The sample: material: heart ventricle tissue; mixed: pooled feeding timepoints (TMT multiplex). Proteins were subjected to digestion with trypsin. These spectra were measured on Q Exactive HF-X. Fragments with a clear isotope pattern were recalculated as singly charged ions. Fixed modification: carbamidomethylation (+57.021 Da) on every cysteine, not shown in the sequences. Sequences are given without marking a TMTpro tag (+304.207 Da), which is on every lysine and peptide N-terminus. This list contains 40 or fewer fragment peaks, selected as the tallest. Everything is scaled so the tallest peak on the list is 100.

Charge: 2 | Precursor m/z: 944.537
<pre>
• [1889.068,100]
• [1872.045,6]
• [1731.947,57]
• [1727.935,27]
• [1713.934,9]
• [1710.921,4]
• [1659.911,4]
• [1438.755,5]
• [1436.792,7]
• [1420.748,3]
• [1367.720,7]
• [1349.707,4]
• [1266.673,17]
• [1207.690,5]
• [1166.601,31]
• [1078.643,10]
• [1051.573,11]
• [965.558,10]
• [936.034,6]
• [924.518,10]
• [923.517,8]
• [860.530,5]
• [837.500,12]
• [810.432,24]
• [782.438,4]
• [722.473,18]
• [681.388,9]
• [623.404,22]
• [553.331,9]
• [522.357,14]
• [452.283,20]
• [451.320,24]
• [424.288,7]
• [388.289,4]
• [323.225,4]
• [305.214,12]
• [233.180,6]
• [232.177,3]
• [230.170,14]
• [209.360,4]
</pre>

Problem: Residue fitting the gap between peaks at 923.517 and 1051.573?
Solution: The residue mass of glutamine (Q) is 128.059, which matches the gap of 128.056.

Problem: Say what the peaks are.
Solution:
y1 +K 451.320
y2 +A 522.357
y3 +T 623.404
y4 +V 722.473
y5 +D 837.500
y6 +Q 965.558
y7 +L 1078.643
y8 +E 1207.690
y10 +TQ 1436.792
b1 +F 452.283
b2 +T 553.331
b3 +Q 681.388
b4 +E 810.432
b5 +L 923.517
b6 +Q 1051.573
b7 +D 1166.601
a1 424.288
a4 782.438
cleaved tag 305.214

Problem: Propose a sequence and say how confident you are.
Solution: FTQELQDVTAK
How sure: 0.99

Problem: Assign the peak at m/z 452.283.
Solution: The annotation at m/z 452.283 is b1, which stands for the first residue (F), charge 1+.

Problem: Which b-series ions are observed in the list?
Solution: b1, b2, b3, b4, b5, b6 and b7.

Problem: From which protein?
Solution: Titin (TTN, A0A9F5I8Y1), residues 2155 to 2165.

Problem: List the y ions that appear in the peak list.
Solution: y1, y2, y3, y4, y5, y6, y7, y8 and y10.